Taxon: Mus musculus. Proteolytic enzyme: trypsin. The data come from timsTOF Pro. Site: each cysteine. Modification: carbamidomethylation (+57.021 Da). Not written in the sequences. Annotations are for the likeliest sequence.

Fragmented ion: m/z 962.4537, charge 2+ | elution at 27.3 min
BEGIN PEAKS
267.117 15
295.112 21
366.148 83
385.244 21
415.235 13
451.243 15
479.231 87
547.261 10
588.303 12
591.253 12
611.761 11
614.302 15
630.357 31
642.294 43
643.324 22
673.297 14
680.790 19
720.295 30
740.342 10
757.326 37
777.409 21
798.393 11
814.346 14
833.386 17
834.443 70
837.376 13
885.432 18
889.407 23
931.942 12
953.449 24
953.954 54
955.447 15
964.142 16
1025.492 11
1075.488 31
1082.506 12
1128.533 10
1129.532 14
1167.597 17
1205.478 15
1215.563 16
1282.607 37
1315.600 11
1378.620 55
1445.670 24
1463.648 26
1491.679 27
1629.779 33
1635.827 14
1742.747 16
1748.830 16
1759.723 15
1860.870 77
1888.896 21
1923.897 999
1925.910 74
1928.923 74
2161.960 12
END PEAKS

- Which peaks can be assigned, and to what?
  630.357 (y6) | 834.443 (y8) | 1167.597 (y11) | 1282.607 (y12) | 1445.670 (y13) | 1629.779 (y15) | 295.112 (b2) | 366.148 (b3) | 479.231 (b4) | 642.294 (b5) | 757.326 (b6) | 814.346 (b7) | 547.261 (y10-NH3^2) | 415.235 (b4-CH4SO) | 267.117 (a2) | 614.302 (a5) | 953.449 (prec-H2O^2) | 953.954 (prec-NH3^2) | 1923.897 (prec)

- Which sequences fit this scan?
  M[+15.9949]FAIYDGFEGFANGQIK
Confidence in the match: 0.99
Further peaks fit a co-eluting peptide: REDDFLNNAM[+15.9949]SSLYSGWSSFTTGASK (3+), giving 885.432 (y9) | 1128.533 (y11) | 1215.563 (y12) | 1378.620 (y13)